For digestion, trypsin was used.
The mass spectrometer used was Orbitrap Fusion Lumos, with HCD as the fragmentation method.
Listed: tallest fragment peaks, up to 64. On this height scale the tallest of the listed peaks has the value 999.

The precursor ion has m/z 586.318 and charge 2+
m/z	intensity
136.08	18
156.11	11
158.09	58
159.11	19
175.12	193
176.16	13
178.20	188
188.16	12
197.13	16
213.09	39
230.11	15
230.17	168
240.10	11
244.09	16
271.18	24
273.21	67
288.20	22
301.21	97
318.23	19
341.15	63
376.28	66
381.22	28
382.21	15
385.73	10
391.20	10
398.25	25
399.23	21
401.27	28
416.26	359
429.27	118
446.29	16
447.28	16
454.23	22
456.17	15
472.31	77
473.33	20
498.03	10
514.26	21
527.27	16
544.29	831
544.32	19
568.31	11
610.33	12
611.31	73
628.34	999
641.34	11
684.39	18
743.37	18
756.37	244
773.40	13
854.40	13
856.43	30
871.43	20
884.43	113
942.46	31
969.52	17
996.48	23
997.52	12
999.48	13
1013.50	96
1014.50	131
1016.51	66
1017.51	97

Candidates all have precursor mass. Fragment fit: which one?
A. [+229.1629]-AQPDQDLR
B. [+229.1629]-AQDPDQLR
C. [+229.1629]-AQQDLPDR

[+229.1629]-AQDPDQLR, choice B.

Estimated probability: 99%
Matched peaks: 158.09 is y1-17, 175.12 is y1, 213.09 is int DP, 230.17 is cleaved tag, 244.09 is int QD, 271.18 is y2-17, 273.21 is a1, 288.20 is y2, 301.21 is b1, 341.15 is int QDP, 398.25 is y3-18, 399.23 is y3-17, 401.27 is a2, 416.26 is y3, 429.27 is b2, 454.23 is int PDQL, 456.17 is int QDPD, 514.26 is y4-17, 527.27 is b3-17, 544.29 is b3, 610.33 is y5-18, 611.31 is y5-17, 628.34 is y5, 641.34 is b4, 743.37 is y6, 756.37 is b5, 854.40 is y7-17, 856.43 is a6, 871.43 is y7, 884.43 is b6, 969.52 is a7, 997.52 is b7